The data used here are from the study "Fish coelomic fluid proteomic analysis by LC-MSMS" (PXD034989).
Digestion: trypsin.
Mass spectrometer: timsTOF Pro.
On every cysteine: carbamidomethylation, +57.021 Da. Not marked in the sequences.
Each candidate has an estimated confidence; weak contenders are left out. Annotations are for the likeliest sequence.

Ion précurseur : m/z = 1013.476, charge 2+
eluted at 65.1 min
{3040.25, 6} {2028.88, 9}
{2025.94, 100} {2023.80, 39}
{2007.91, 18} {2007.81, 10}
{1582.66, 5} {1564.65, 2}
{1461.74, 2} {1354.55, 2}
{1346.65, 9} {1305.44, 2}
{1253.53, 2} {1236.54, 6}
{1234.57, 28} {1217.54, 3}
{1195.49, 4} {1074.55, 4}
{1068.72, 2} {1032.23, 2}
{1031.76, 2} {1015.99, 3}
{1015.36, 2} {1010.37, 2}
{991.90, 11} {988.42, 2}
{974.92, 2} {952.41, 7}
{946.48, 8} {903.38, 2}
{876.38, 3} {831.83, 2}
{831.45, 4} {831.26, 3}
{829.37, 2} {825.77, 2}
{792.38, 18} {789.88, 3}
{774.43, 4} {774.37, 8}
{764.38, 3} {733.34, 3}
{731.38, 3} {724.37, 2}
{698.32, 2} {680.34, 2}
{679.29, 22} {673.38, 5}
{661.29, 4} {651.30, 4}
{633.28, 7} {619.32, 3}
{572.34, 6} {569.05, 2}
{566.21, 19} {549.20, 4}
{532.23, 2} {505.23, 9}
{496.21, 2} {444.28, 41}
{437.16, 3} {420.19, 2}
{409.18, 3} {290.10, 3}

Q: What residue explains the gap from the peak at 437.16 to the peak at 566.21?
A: The gap equals 129.05 and corresponds to glutamate (E), which has a residue mass of 129.04.

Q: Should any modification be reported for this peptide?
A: No, there is none to report.

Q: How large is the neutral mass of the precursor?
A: The calculation (m/z − 1.00728) × 2 returns 2024.937 Da.

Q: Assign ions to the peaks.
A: 444.28 = y4; 572.34 = y5 +Q; 673.38 = y6 +T; 774.43 = y7 +T; 831.45 = y8 +G; 946.48 = y9 +D; 1074.55 = y10 +Q; 1234.57 = y11 +C; 290.10 = b3 +SSD; 437.16 = b4 +F; 566.21 = b5 +E; 679.29 = b6 +L; 792.38 = b7 +L; 952.41 = b8 +C; 1195.49 = b10 +QD; 1582.66 = b14; 1217.54 = y11-NH3; 661.29 = b6-H2O; 774.37 = b7-H2O; 1564.65 = b14-H2O; 651.30 = a6; 764.38 = a7; 2025.94 = p; 505.23 = internal DFEL

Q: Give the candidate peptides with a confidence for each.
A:
1. SSDFELLCQDGTTQPVTK (99%)

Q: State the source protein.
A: Serotransferrin-1 (tf1, P80426, Salmo salar), residues 562 to 579; number of other genes with the same peptide: 10.

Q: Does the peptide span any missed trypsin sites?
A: Zero missed sites.

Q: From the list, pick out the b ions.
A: b3, b4, b5, b6, b7, b8, b10 and b14.